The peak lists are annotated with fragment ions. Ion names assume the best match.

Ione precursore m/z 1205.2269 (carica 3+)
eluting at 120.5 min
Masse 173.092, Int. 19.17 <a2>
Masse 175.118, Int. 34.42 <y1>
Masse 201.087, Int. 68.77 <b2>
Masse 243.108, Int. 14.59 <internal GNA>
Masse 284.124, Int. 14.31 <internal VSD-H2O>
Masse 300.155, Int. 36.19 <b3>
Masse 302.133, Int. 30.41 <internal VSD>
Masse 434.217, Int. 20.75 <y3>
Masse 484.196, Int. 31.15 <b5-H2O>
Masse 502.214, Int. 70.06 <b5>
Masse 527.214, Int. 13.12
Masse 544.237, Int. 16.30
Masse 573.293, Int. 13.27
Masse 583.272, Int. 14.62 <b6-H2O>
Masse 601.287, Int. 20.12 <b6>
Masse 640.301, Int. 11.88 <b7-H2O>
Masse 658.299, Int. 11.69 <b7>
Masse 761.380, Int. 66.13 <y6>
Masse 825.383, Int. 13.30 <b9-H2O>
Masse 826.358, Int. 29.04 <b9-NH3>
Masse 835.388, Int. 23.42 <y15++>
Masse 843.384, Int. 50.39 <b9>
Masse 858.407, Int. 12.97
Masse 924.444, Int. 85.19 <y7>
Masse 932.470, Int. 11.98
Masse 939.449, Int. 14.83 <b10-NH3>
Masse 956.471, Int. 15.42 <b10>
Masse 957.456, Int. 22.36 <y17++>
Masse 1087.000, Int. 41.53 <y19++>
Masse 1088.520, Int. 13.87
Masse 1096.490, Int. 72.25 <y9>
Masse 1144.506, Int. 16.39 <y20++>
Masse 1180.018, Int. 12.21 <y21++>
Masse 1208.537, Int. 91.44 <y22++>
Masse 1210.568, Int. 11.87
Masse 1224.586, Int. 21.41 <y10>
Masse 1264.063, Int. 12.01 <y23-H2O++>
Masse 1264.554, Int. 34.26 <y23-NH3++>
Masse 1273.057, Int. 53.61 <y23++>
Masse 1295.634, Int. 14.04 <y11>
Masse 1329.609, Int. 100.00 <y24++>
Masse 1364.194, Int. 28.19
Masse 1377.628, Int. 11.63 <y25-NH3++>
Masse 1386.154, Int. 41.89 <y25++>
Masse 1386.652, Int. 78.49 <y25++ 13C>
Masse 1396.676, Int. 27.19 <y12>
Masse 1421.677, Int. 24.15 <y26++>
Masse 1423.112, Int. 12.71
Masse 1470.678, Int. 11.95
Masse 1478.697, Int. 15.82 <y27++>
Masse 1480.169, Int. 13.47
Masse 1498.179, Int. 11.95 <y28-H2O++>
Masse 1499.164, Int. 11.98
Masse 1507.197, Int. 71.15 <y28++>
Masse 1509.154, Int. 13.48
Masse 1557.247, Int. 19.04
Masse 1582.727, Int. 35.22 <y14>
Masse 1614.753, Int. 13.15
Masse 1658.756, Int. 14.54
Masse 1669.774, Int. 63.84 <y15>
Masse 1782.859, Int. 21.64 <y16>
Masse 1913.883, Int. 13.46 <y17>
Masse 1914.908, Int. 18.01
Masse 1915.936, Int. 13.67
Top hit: AEVSDVGNAILEGADC(+57.02)VMLSGETAKGDYPMVC(+57.02)VR - 0.99
Modifications: carbamidomethylation on C16 and carbamidomethylation on C32; Calculated monoisotopic mass: 3612.6568 Da; Cleavages seen: 25 of 33; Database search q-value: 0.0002; Observed mass: 3612.659 Da; Order not shown by the fragments: A1-E2, S4-D5, C16-V17, G21-E22, G26-D27, P29-V31, C32-V33

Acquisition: The sample was digested using trypsin. Instrument = Q Exactive HF.